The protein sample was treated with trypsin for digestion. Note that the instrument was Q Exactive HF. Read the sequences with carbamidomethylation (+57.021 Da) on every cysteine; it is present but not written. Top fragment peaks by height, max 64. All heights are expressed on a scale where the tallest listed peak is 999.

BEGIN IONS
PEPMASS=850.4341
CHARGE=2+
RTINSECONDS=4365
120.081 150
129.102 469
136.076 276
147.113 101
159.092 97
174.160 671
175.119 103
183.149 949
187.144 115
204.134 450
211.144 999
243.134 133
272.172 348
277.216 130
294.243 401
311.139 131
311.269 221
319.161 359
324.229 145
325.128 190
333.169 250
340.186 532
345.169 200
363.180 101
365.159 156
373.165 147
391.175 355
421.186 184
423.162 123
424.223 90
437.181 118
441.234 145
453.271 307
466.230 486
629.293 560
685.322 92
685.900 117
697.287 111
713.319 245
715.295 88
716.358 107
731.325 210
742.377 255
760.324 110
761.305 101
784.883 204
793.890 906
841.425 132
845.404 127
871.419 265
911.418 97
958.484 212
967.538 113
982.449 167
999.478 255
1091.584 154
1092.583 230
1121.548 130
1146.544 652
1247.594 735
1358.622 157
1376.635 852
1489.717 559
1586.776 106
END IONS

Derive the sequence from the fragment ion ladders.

From precursor m/z 850.4341 and charge 2+, the neutral mass comes to 1698.854 Da.

y series | from C-terminus | start H2O + H+ (19.018):
y1 147.113: +128.095 = K
y2 204.134: +57.021 = G
y3 319.161: +115.027 = D
y4 466.230: +147.069 = F
y5 629.293: +163.063 = Y
y6 742.377: +113.084 = L/I
y7 871.419: +129.042 = E
y8 999.478: +128.059 = Q
y9 1146.544: +147.066 = F
y10 1247.594: +101.050 = T
y11 1376.635: +129.041 = E
y12 1489.717: +113.082 = L/I
y13 1586.776: +97.059 = P
Between the last y ion and the whole peptide (MH+): 113.08 = L/I

b ladder (N-terminus first), start = proton (1.007):
b2 211.144: +210.137 = a gap, perhaps L/I + P
b3 324.229: +113.085 = L/I
b4 453.271: +129.042 = E
b? 958.484: +505.213 = a gap, not read here

The peptide matched here is IPIETFQELYFDGK; its mass is calculated as 1698.850 Da. The steps do not tell L from I, so the letters chosen there are not shown by the ladders.

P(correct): 0.99
Peaks accounted for: 211.144 is b2, 183.149 is a2, 793.890 is y13^2, 1376.635 is y11, 1247.594 is y10, 1146.544 is y9, 629.293 is y5, 1489.717 is y12, 340.186 is internal PIE, 466.230 is y4, 129.102 is y1-H2O, 204.134 is y2, 319.161 is y3, 453.271 is b4, 136.076 is immonium Y, 871.419 is y7, 999.478 is y8, 742.377 is y6, 958.484 is b8, 784.883 is y13-H2O^2, 982.449 is y8-NH3, 1358.622 is y11-H2O, 120.081 is immonium F, 324.229 is b3, 441.234 is internal PIET, 243.134 is internal IE, 841.425 is precursor-H2O^2, 311.139 is internal YF, 716.358 is internal PIETFQ, 1586.776 is y13, 147.113 is y1, 424.223 is internal LYF